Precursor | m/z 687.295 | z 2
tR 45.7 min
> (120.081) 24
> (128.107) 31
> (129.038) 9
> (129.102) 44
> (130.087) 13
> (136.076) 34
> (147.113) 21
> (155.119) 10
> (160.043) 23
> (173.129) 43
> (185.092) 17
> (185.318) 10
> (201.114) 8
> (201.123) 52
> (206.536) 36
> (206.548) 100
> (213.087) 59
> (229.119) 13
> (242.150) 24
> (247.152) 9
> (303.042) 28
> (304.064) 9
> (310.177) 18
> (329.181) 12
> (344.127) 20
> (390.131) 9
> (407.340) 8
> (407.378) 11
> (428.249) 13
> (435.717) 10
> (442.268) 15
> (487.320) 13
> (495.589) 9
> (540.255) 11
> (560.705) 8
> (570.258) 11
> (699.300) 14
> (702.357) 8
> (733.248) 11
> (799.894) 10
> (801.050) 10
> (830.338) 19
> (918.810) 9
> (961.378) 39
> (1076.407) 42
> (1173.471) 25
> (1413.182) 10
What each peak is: 147.113 y1, 310.177 y2, 570.258 y4, 699.300 y5, 830.338 y6, 961.378 y7, 1076.407 y8, 1173.471 y9, 201.123 b2, 129.102 y1-H2O, 130.087 y1-NH3, 173.129 a2, 344.127 internal-PDM, 390.131 internal-MEE, 733.248 internal-PDMMEE, 136.076 immonium Y
Plausible peptides:
1. VTPDMMEEMYK - confident, 99%
Chemical formula: C58H92N12O20S3
Share of listed intensity explained: 42%
Cleavages seen: 8 of 10
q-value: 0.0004
From protein: Large ribosomal subunit protein uL18 (RPL5, P46777)
Protein positions: 231-241
Organism: Homo sapiens
Stretches of unproven order: V1-T2, E8-M9

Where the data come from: organism=Homo sapiens. Conditioned medium collected 24 h after 10 µM forskolin stimulation; 10 kDa filtrate peptides desalted by C18 and SCX STAGE tips; nano-LC on Poroshell C18 (95 min gradient), Orbitrap HF-X, data-dependent top-15 HCD. The sample: material: organoid conditioned medium; treatment: forskolin; dose: 10 µM; time: 24 h secretion after 5 days differentiation; extract: 10 kDa filtrate, endogenous peptides. Proteins were cut into peptides with trypsin. These are HCD spectra.